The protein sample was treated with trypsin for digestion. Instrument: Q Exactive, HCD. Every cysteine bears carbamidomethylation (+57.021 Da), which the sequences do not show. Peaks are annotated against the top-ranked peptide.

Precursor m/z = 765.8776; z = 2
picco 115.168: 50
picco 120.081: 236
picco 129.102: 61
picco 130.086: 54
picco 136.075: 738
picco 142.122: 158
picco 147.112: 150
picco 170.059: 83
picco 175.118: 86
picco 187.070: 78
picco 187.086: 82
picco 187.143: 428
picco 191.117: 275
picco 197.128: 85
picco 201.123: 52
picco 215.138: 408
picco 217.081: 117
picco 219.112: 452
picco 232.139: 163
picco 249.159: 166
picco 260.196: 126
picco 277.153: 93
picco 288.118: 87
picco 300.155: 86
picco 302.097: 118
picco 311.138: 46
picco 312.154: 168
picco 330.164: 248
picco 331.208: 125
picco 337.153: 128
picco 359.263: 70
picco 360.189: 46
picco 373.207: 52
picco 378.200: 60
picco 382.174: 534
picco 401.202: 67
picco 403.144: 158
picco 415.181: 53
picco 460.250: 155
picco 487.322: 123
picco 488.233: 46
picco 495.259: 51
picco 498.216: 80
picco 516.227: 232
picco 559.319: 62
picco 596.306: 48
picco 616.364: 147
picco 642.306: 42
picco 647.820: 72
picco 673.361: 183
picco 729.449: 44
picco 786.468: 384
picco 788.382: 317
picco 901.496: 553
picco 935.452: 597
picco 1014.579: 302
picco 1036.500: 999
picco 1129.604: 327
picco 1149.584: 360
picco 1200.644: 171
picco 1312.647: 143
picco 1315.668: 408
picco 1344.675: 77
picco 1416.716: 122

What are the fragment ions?
175.12 = y1+, 232.14 = y2+, 331.21 = y3+, 460.25 = y4+, 559.32 = y5+, 673.36 = y6+, 788.38 = y7+, 935.45 = y8+, 1036.50 = y9+, 1149.58 = y10+, 1312.65 = y11+, 219.11 = b2+, 382.17 = b3+, 495.26 = b4+, 596.31 = b5+, 647.82 = y11-H2O++, 191.12 = a2+, 249.16 = internal YL-CO, 277.15 = internal YL, 311.14 = internal FY, 360.19 = internal YLT-H2O, 378.20 = internal YLT, 120.08 = imm(F), 136.08 = imm(Y)

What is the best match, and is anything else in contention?
AFYLTFDNVEVGR [90%]
Probably co-isolated: ITDADLDGLEQVLK, charge 2, m/z 765.40; its peaks: 147.11 = y1+, 215.14 = b2+, 260.20 = y2+, 330.16 = b3+, 359.26 = y3+, 401.20 = b4+, 487.32 = y4+, 516.23 = b5+, 616.36 = y5+, 729.45 = y6+, 786.47 = y7+, 901.50 = y8+, 1014.58 = y9+, 1129.60 = y10+, 1200.64 = y11+, 1315.67 = y12+, 1416.72 = y13+